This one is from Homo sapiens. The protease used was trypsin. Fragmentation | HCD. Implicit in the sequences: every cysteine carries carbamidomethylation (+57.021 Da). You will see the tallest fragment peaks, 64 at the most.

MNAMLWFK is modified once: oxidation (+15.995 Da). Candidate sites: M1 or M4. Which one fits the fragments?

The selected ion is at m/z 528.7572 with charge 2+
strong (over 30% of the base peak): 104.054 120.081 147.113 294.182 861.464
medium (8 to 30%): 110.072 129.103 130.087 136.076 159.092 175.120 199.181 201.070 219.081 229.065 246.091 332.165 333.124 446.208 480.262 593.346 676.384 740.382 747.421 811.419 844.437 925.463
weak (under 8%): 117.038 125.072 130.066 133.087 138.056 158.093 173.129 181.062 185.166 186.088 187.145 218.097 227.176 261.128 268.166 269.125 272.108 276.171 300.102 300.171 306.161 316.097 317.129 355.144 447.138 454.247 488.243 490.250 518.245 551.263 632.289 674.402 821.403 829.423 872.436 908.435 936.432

Position of the modification: M4. Written out: MNAM(ox)LWFK. The signal assigned to b2 at 246.091, y6 at 811.419 and y7 at 925.463 is compatible with M4 and not with M1.

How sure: almost certain
Matched peaks: 104.054 immonium M, 120.081 immonium F, 129.103 y1-H2O, 130.087 y1-NH3, 147.113 y1, 158.093 int NA-CO, 159.092 immonium W, 186.088 int NA, 218.097 a2, 219.081 int AM(ox), 229.065 b2-NH3, 246.091 b2, 261.128 int M(ox)L, 276.171 y2-H2O, 294.182 y2, 300.102 b3-NH3, 300.171 int LW, 317.129 b3, 332.165 int AM(ox)L, 333.124 int NAM(ox), 446.208 int NAM(ox)L, 447.138 b4-NH3, 480.262 y3, 518.245 int AM(ox)LW, 593.346 y4, 676.384 y5-CH4SO, 740.382 y5, 747.421 y6-CH4SO, 811.419 y6, 861.464 y7-CH4SO, 908.435 y7-NH3, 925.463 y7